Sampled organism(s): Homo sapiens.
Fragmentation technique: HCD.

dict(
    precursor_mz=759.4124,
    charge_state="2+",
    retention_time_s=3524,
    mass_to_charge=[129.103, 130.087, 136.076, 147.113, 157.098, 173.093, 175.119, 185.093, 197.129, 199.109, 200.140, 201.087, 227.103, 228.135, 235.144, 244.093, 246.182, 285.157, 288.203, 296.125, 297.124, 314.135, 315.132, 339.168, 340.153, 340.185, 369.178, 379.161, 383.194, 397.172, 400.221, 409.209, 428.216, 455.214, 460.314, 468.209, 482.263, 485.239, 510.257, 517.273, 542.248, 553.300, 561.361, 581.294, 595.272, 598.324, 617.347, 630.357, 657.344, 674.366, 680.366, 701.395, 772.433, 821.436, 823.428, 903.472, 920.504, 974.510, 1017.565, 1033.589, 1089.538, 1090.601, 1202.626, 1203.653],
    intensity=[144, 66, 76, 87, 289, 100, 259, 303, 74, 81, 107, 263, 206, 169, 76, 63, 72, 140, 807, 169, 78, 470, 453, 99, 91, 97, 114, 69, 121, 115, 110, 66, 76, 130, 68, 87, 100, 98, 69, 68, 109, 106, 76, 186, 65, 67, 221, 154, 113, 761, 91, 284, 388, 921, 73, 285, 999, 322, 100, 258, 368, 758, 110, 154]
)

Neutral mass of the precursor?
That works out to 1516.810 Da: (m/z − 1.00728) × 2.

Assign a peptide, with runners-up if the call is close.
AENLGIVFGPTLMR - confident, 99%

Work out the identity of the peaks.
a2 173.093; y1 175.119; int. PT 199.109; int. NL-CO 200.140; b2 201.087; int. NL 228.135; int. EN 244.093; int. NLG 285.157; b3-H2O 297.124; b3 315.132; a4 400.221; b4 428.216; b5-NH3 468.209; b5 485.239; b6-NH3 581.294; b6 598.324; y5 617.347; y6-NH3 657.344; y6 674.366; b7-NH3 680.366; y7 821.436; y8-NH3 903.472; y8 920.504; y9 1033.589; y10 1090.601
Looks chimeric with: SPELDAMAALNDIR (2+, m/z 758.38): b2 185.093; y2 288.203; b3 314.135; y4 517.273; b5 542.248; y5 630.357; y6 701.395; y7 772.433; y9 974.510; y10 1089.538; y11 1202.626